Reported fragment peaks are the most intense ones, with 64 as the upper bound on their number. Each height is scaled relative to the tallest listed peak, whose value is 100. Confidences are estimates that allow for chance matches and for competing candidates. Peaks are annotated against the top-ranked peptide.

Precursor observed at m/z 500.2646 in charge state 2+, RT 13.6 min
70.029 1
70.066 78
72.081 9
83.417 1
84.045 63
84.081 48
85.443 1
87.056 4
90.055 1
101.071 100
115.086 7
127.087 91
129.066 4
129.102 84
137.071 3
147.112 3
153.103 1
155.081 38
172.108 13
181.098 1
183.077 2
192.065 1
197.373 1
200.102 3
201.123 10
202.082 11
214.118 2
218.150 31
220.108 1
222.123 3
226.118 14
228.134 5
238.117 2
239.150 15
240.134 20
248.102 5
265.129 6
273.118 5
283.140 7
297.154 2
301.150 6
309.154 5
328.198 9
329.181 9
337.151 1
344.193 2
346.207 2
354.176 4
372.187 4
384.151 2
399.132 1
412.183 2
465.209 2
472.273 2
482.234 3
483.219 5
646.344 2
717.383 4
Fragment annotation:
| m/z | ion |
|---|---|
| 90.055 | y(1) +A |
| 218.150 | y(2) +K |
| 346.207 | y(3) +Q |
| 646.344 | y(6) +SNV |
| 717.383 | y(7) +A |
| 155.081 | b(2) +GP |
| 283.140 | b(3) +Q |
| 354.176 | b(4) +A |
| 201.123 | y(2)-NH3 |
| 328.198 | y(3)-H2O |
| 329.181 | y(3)-NH3 |
| 137.071 | b(2)-H2O |
| 265.129 | b(3)-H2O |
| 337.151 | b(4)-NH3 |
| 127.087 | a(2) |
| 273.118 | int(ASN) |
| 297.154 | int(PQA) |
| 301.150 | int(SNV) |
| 372.187 | int(ASNV) |
| 70.066 | imm P |
| 72.081 | imm V |
| 84.045 | imm Q-NH3 |
| 84.081 | imm K-NH3 |
| 87.056 | imm N |
| 101.071 | imm Q |
Possible peptides:
1) GPQASNVQKA 99%
Molecular formula: C41H70N14O15
Backbone bonds with an ion: 6 of 9
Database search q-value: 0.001
Taxon: Priestia megaterium

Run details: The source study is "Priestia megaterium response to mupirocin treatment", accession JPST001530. Sample species: Priestia megaterium NBRC 15308 = ATCC 14581. Recorded for this sample: strain: NBRC 15308 (ATCC 14581). Digestion: trypsin. The mass spectrometer was Q Exactive.